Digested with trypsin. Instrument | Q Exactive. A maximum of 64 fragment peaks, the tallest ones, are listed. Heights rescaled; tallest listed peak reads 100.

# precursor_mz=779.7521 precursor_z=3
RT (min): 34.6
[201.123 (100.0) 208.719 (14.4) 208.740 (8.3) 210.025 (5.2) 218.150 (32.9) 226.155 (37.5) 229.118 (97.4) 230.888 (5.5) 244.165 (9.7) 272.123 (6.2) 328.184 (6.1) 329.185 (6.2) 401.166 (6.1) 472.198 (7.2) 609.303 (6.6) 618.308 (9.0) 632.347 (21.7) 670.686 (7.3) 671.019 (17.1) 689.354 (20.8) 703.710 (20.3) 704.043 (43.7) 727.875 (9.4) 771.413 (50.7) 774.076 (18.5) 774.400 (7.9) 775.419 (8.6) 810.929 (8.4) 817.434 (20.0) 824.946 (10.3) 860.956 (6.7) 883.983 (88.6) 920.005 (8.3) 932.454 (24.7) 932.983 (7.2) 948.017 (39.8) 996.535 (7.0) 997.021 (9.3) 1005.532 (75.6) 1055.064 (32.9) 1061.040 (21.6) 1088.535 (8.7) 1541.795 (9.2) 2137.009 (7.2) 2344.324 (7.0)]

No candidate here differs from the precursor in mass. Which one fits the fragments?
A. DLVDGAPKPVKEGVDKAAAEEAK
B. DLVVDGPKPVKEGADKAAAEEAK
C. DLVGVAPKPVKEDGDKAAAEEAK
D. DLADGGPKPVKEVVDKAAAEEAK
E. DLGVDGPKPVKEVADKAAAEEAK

Option A: DLVDGAPKPVKEGVDKAAAEEAK.

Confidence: 99%
Ions assigned: 201.12 = a2; 218.15 = y2; 226.16 = PK internal; 229.12 = b2; 272.12 = VDG internal; 328.18 = b3; 329.19 = y3-H2O; 401.17 = EGVD internal; 609.30 = y12++; 618.31 = y6; 670.69 = y20+++; 671.02 = y20+++ 13C; 689.35 = y7; 703.71 = y21+++; 704.04 = y21+++ 13C; 771.41 = y15++; 774.08 = precursor-NH3+++; 817.43 = y8; 824.95 = b16++; 883.98 = y17++; 932.45 = y9; 948.02 = y19++; 996.54 = y20-H2O++; 997.02 = y20-NH3++; 1005.53 = y20++; 1055.06 = y21++; 1541.80 = y15